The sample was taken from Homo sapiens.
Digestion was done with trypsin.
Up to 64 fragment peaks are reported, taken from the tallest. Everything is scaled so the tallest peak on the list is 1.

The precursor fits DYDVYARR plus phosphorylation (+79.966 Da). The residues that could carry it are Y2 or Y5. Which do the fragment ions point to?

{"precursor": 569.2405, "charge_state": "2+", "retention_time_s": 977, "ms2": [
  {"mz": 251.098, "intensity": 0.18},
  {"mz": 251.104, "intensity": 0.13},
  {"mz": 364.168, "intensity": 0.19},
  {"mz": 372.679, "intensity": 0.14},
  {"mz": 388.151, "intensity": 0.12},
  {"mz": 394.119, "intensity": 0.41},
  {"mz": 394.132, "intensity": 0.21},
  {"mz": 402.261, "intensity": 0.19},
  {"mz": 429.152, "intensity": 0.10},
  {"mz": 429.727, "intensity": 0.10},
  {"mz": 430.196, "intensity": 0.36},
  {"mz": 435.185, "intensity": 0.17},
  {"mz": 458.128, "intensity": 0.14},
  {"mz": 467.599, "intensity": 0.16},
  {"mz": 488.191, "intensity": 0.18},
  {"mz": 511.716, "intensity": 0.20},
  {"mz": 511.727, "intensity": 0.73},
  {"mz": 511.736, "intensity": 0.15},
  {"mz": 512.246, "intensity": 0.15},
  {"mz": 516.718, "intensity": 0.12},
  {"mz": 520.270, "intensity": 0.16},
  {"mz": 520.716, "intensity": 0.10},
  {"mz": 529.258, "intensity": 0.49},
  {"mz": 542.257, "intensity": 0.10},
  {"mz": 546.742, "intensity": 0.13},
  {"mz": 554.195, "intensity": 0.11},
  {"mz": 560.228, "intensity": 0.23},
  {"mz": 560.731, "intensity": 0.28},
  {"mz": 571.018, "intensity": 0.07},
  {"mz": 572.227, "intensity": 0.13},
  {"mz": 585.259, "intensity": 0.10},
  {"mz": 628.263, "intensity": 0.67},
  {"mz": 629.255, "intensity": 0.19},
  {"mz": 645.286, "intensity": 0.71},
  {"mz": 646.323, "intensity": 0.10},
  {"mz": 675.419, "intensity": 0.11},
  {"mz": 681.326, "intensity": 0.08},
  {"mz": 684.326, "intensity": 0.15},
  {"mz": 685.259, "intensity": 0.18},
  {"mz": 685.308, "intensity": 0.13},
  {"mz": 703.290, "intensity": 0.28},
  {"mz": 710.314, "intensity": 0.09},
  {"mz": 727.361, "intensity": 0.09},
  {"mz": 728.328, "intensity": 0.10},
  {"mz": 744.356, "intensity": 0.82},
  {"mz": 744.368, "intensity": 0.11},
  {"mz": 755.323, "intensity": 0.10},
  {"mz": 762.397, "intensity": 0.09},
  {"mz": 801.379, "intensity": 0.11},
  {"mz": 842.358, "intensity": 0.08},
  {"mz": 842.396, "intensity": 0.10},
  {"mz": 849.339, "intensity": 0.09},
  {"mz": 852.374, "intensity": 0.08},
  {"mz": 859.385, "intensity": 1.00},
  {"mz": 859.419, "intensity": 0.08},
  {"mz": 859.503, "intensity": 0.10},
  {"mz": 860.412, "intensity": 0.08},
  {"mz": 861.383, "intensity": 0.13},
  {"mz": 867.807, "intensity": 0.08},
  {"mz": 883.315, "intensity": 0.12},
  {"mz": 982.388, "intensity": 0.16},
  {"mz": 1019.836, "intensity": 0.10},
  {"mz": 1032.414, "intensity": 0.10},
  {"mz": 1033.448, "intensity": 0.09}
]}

It is on Y5, making the peptide DYDVY(ph)ARR. On the basis of y4 at 645.286, y5 at 744.356 and y6 at 859.385, the site that fits is Y5, not Y2.

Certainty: very strong
Annotated peaks: 402.261 y3 +ARR | 645.286 y4 +Y(ph) | 744.356 y5 +V | 372.679 y5²⁺ | 859.385 y6 +D | 430.196 y6²⁺ | 511.727 y7²⁺ +Y | 394.119 b3 +DYD | 628.263 y4-NH3 | 364.168 y5-NH3²⁺ | 842.358 y6-NH3 | 251.104 a2 | 560.228 parent-H2O²⁺ | 560.731 parent-NH3²⁺